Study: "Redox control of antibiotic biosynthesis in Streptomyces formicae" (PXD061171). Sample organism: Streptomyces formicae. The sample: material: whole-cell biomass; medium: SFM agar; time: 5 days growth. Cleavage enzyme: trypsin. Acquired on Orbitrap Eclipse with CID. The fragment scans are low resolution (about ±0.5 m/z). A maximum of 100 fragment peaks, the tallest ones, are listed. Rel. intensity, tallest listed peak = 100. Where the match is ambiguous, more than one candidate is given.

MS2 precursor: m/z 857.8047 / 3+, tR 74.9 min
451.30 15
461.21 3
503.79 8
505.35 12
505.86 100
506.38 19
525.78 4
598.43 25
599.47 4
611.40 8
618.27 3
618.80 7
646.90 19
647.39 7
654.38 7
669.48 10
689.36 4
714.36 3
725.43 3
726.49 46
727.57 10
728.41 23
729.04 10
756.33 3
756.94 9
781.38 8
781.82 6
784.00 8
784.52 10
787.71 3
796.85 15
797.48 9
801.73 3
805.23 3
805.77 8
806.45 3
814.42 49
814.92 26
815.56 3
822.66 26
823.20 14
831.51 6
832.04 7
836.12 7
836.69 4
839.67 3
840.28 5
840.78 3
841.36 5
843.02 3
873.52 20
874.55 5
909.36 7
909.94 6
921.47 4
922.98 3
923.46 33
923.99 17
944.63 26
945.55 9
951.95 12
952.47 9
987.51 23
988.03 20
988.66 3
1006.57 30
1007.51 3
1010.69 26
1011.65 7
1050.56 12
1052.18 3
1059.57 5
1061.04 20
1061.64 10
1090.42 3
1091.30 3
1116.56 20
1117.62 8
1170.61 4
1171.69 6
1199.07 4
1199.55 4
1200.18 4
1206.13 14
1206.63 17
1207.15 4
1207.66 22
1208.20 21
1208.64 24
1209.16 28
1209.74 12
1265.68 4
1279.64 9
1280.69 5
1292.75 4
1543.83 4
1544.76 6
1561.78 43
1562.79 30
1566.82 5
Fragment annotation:
y1 +K[TMTpro] 451.30
y2 +F 598.43
y3 +A 669.48
y4 +G 726.49
y5 +F 873.52
y6 +A 944.63
y7 +D 1059.57
y8 +G 1116.56
y9 +Y 1279.64
y12 +PNA 1561.78
y12^2+ 781.38
b4 1010.69
b4^2+ 505.86
b6^2+ +PN 611.40
b7 +A 1292.75
b7^2+ 646.90
b8^2+ +Y 728.41
b9^2+ +G 756.94
b10^2+ +D 814.42
b12^2+ +AF 923.46
b13^2+ +G 951.95
b14^2+ +A 987.51
b15^2+ +F 1061.04
y12-18 1543.83
y12-17 1544.76
y2 M+1 599.47
y4 M+1 727.57
y5 M+1 874.55
y6 M+1 945.55
b4 M+1 1011.65
y8 M+1 1117.62
y9 M+1 1280.69
y12 M+1 1562.79
Candidate: [TMTpro]-K[TMTpro]GTDPNAYGDAFGAFK[TMTpro]
Assignment confidence: 99%
Other candidates: none
Modified residues: a TMTpro tag on the N-terminus, a TMTpro tag on K1 and a TMTpro tag on K16; Molecular formula: C99[13C]21H182N22[15N]6O33; Precursor mass error: -1.1 ppm; Intensity explained: 52%; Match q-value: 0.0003; From protein: glycerophosphodiester phosphodiesterase (KY5_1352c, A0A291Q3N0); Residues: 350-365; Measured neutral mass: 2570.392 Da; Order taken from the database: K1-D4, P5-N6